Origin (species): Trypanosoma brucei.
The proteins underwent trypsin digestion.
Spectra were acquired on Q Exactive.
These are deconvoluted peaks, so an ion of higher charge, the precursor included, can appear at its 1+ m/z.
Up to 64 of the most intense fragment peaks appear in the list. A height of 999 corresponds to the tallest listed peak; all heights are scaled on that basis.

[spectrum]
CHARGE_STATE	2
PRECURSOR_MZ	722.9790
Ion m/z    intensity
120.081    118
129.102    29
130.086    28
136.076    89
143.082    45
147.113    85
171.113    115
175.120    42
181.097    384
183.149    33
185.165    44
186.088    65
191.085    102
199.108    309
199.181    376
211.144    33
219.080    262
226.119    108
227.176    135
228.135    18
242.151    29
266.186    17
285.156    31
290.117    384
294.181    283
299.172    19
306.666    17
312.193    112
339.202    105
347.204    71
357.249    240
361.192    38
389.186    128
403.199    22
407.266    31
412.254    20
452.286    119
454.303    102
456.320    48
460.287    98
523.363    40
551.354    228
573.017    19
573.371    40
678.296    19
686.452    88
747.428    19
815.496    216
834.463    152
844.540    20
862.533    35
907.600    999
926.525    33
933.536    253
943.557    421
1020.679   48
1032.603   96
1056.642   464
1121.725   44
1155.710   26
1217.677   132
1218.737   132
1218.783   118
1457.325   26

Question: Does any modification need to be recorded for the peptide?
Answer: No modifications to list.

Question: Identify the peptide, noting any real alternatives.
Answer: ILPTIPQLIVPIK (99%)

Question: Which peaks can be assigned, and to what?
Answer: y1-H2O 129.102, y1-NH3 130.086, y1 147.113, a2 199.181, b2 227.176, internal LPT-H2O 294.181, internal LPT 312.193, internal IPQ 339.202, y3 357.249, b4-H2O 407.266, internal IPQL 452.286, y8++ 454.303, y4 456.320, internal PQLIV 551.354, y8 907.600, y9 1020.679, y10 1121.725, y11 1218.783

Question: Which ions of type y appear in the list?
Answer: y1, y3, y4, y8, y9, y10 and y11.

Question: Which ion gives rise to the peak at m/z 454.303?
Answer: The ion at m/z 454.303 is y8++, corresponding to the last 8 residues (PQLIVPIK), charge 2+.

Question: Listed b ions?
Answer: b2.